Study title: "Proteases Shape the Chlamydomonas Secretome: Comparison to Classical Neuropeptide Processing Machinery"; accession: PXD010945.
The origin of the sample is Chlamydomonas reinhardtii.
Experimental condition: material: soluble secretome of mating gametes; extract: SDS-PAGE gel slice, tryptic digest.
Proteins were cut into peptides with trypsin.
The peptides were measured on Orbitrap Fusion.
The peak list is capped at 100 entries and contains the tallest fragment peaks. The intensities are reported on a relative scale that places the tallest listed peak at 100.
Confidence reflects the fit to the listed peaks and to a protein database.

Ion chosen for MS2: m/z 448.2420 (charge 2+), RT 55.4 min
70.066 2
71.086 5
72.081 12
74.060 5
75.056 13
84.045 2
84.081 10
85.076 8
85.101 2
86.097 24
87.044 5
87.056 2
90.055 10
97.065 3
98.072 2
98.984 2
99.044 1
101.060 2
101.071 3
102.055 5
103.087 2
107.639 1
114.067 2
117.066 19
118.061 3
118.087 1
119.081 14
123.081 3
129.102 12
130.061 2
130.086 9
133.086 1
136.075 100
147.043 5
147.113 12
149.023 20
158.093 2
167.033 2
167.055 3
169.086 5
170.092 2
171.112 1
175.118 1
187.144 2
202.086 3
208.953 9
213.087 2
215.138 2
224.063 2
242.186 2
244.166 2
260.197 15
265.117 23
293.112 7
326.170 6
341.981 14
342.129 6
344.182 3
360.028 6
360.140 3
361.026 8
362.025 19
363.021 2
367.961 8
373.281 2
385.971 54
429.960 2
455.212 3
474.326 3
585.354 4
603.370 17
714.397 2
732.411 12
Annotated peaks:
m/z 147.113: y1 +K
m/z 260.197: y2 +L
m/z 373.281: y3 +I
m/z 474.326: y4 +T
m/z 603.370: y5 +E
m/z 732.411: y6 +E
m/z 293.112: b2 +YE
m/z 129.102: y1-H2O
m/z 130.086: y1-NH3
m/z 242.186: y2-H2O
m/z 585.354: y5-H2O
m/z 714.397: y6-H2O
m/z 265.117: a2
m/z 326.170: int ETI-H2O
m/z 342.129: int EET-H2O
m/z 344.182: int ETI
m/z 360.140: int EET
m/z 74.060: immonium T
m/z 84.045: immonium E-H2O
m/z 84.081: immonium K-NH3
m/z 86.097: immonium L/I
m/z 102.055: immonium E
m/z 136.075: immonium Y
Shortlist:
1) YEETILK [very high, 99%]
Mods: none | Chemical formula: C41H66N8O14 | Calculated mass: 894.4698 Da | Mass error: -0.4 ppm | Matched intensity: 48% | Bonds covered: 6 of 6 | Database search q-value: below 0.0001 | Protein: 3-oxoacyl-[acyl-carrier-protein] reductase (CHLRE_03g172000v5, Q84X75) | Protein positions: 274-280 | Protein's organism: Chlamydomonas reinhardtii | Order taken from the database: none